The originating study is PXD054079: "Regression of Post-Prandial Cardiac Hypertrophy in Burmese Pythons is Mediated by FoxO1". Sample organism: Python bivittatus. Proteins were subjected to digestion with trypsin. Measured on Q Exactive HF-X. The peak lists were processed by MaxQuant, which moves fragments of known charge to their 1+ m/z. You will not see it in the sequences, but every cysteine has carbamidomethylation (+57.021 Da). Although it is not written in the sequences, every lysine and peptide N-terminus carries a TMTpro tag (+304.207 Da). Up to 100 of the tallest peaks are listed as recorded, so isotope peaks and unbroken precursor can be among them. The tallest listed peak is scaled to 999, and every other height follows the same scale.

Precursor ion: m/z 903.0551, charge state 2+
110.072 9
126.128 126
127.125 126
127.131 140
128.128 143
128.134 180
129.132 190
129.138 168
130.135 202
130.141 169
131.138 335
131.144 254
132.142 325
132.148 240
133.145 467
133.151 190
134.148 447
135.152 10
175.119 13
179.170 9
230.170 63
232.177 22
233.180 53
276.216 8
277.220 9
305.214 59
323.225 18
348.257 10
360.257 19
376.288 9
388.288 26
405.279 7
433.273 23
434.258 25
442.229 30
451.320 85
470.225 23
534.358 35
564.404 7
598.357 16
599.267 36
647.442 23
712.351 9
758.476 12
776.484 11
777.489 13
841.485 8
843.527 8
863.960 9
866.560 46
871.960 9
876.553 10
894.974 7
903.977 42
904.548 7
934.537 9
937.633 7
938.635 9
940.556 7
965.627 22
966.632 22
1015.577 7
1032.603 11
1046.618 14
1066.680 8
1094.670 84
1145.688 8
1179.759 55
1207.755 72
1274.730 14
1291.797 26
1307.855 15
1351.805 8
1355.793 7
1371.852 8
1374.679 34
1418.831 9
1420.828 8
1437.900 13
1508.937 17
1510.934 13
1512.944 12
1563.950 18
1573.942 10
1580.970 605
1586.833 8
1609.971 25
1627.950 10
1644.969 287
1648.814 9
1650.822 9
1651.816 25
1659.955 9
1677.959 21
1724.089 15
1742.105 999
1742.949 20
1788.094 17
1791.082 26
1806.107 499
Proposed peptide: EKVEIM[Oxidation]K - 0.90
PTMs: oxidation on M6; Precursor mass error: +0.4 ppm; Explained intensity: 56%; Bond coverage: 6 of 6; Protein: Acylphosphatase (LOC103054974, A0A9F2QZ69); Residues: 56-62; Precursor neutral mass: 1804.096 Da; Residues whose order the peaks leave open: none
Fragment annotation:
ion	m/z
y1+	451.32
y2+	598.36
y6+	1371.85
b1+	434.26
b2+	866.56
b3+	965.63
b4+	1094.67
b5+	1207.76
y2-CH4SO+	534.36
y3-CH4SO+	647.44
y4-CH4SO+	776.48
y6-CH4SO+	1307.86
a3+	937.63
a4+	1066.68
a5+	1179.76
intact tag	305.21
reporter	126.13
reporter	127.13
reporter	127.13
reporter	128.13
reporter	128.13
reporter	129.13
reporter	129.14
reporter	130.14
reporter	130.14
reporter	131.14
reporter	131.14
reporter	132.14
reporter	132.15
reporter	133.15
reporter	133.15
reporter	134.15
reporter	135.15
b3+ iso1	966.63